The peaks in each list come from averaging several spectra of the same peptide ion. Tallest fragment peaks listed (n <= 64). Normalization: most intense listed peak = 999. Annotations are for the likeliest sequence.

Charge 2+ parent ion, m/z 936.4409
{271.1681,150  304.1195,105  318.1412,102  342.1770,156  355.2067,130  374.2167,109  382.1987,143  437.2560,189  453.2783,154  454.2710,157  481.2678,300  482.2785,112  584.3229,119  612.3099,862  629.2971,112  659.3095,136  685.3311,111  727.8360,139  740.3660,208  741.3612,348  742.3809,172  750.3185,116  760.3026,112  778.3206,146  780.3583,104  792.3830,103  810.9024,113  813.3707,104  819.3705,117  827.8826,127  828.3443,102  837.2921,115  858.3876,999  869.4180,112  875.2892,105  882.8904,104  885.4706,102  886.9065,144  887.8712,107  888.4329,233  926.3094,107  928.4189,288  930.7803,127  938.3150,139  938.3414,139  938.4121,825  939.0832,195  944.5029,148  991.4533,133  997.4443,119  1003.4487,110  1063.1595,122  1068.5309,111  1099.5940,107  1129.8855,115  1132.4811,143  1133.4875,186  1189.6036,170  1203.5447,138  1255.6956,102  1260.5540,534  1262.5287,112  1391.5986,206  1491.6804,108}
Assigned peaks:
374.2167 y3 +AQR
741.3612 y6 +GFY
888.4329 y7 +F
1003.4487 y8 +D
1132.4811 y9 +E
1203.5447 y10 +A
1260.5540 y11 +G
1391.5986 y12 +M
858.3876 y15²⁺ +PQV
886.9065 y16²⁺ +G
382.1987 b4
481.2678 b5 +V
612.3099 b6 +M
740.3660 b8 +GA
869.4180 b9 +E
453.2783 a5
584.3229 a6
482.2785 b5 M+1
1133.4875 y9 M+1
Plausible peptides:
1. VGPQVMGAEDFGFYAQR [99%]
Elemental formula: C84H122N22O25S
Monoisotopic mass: 1870.8672 Da

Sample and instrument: Sample origin: Zea mays. The fragments were produced by CID.